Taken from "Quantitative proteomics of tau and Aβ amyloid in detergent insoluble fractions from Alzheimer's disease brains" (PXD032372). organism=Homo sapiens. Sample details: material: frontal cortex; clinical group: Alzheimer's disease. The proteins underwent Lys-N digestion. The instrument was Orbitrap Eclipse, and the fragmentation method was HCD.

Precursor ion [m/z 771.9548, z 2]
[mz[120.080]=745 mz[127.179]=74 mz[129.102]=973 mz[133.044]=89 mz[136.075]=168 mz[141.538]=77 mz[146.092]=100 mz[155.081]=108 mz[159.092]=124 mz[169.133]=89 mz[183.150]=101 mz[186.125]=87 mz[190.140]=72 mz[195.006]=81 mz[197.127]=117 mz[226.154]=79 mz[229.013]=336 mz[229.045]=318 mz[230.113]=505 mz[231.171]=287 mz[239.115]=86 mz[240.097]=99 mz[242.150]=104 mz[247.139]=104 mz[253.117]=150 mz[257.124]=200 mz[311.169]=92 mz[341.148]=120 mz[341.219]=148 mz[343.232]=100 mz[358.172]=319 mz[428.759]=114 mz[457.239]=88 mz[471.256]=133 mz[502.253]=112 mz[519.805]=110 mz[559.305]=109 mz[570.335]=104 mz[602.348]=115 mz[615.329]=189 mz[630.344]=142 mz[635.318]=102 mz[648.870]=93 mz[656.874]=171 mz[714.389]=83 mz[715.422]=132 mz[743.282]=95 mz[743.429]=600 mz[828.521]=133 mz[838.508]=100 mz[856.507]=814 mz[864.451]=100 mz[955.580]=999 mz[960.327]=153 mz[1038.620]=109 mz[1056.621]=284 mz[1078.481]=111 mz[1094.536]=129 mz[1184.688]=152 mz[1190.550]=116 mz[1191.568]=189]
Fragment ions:
231.17	y2
341.22	y3-H2O
343.23	b3
358.17	int(TQQ)
428.76	b8 2+
457.24	int(VTQQ)
471.26	int(TQQL)
519.81	b10-H2O 2+
559.31	b5
602.35	a6
630.34	b6
656.87	b12 2+
743.43	b7
828.52	a8
838.51	b8-H2O
856.51	b8
955.58	b9
1038.62	b10-H2O
1056.62	b10
1184.69	b11
Top candidate: KITSEALLVTQQLV
Chance of being right: 99%
Modified residues: none | Molecular formula: C69H123N17O22 | Monoisotopic mass: 1541.9029 Da | Precursor error: -5.1 ppm | Bond coverage: 9 of 13 | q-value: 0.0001 | From protein: Cullin-associated NEDD8-dissociated protein 1 (CAND1, Q86VP6) | Species: Homo sapiens | Observed mass: 1541.895 Da | Order taken from the database: K1-T3, S4-E5, L13-V14